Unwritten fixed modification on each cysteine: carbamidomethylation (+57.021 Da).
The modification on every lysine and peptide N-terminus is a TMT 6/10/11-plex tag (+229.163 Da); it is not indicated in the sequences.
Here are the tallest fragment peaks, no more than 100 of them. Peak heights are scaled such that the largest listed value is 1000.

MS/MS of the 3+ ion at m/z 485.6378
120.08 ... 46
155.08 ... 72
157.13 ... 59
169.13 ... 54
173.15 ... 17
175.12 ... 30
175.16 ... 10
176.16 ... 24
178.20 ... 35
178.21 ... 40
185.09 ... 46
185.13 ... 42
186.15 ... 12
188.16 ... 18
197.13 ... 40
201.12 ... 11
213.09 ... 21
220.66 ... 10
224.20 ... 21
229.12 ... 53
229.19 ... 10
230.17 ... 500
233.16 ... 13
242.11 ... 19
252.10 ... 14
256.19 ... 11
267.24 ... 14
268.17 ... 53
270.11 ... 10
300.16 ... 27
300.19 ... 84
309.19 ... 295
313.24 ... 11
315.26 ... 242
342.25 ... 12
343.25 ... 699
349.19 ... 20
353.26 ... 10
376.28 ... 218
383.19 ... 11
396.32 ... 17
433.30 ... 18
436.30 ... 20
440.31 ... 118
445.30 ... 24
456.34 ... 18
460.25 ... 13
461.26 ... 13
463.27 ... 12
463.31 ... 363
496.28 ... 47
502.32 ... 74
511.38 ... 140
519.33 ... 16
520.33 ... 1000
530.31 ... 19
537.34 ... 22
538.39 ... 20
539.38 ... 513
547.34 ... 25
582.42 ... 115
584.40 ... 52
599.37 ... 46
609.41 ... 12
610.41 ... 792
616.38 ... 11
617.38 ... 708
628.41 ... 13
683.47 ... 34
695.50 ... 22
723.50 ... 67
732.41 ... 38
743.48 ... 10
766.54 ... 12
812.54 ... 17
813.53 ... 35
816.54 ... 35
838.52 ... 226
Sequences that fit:
1. LPVALDPGSK (99%)
Modifications: only the fixed ones; Formula: C61[13C]8H117N13[15N]2O18; Mass error: +0.4 ppm; Explained intensity: 89%; Cleavages seen: 9 of 9; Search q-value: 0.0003; Neutral mass: 1453.892 Da
Fragment matches: y1+ 376.28, y2+ 463.31, y3+ 520.33, y4+ 617.38, y4++ 309.19, y5+ 732.41, b1+ 343.25, b2+ 440.31, b3+ 539.38, b4+ 610.41, b5+ 723.50, b6+ 838.52, y2-H2O+ 445.30, y3-H2O+ 502.32, y4-H2O+ 599.37, y4-H2O++ 300.19, a1+ 315.26, a3+ 511.38, a4+ 582.42, a5+ 695.50, int PG 155.08, int AL-CO 157.13, int PV-CO 169.13, int DP-CO 185.09, int AL 185.13, int PV 197.13, int LD-CO 201.12, int DP 213.09, int LD 229.12, int PGS 242.11, int PVA 268.17, int DPG 270.11, int ALD 300.16, int LDPG 383.19, int PVALD 496.28, tag ion 230.17

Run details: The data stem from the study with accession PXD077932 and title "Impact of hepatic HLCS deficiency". The biological material was derived from Mus musculus. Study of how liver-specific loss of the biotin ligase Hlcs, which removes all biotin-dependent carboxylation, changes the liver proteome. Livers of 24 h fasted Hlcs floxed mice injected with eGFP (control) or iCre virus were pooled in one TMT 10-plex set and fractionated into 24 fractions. The digestion used trypsin. Peptides were fragmented with HCD and the spectra were recorded on Orbitrap Fusion Lumos.